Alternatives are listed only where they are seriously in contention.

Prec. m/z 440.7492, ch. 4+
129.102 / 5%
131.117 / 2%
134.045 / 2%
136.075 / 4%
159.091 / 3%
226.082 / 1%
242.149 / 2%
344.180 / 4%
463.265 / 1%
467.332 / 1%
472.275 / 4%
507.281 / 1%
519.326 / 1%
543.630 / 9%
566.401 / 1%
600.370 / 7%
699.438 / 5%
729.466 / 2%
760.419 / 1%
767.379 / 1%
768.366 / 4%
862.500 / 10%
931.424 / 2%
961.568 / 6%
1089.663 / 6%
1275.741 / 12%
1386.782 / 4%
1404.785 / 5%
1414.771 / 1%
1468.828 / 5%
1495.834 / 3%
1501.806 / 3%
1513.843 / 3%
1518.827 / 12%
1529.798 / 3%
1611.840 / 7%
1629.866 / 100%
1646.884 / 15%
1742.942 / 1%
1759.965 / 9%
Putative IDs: {"IQNEWKVYVKKPLD": "firm, 99%"}
Elemental formula: C83H130N20O22; Calculated mass: 1758.9669 Da; Precursor error: +0.5 ppm; Explained intensity: 82%; Observed mass: 1758.968 Da
Labelled peaks:
* 134.045 = y1
* 344.180 = y3
* 472.275 = y4
* 600.370 = y5
* 699.438 = y6
* 862.500 = y7
* 961.568 = y8
* 1089.663 = y9
* 1275.741 = y10
* 1404.785 = y11
* 1518.827 = y12
* 1646.884 = y13
* 242.149 = b2
* 1513.843 = b12
* 1386.782 = y11-18
* 1501.806 = y12-17
* 1629.866 = y13-17
* 1495.834 = b12-18
* 1759.965 = precursor
* 467.332 = int KKPL
* 519.326 = int YVKK
* 136.075 = imm. Y
* 159.091 = imm. W

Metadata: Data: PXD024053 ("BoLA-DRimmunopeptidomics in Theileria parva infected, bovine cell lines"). Material from Bos taurus was analysed. The peptides went into the measurement without being digested by a protease.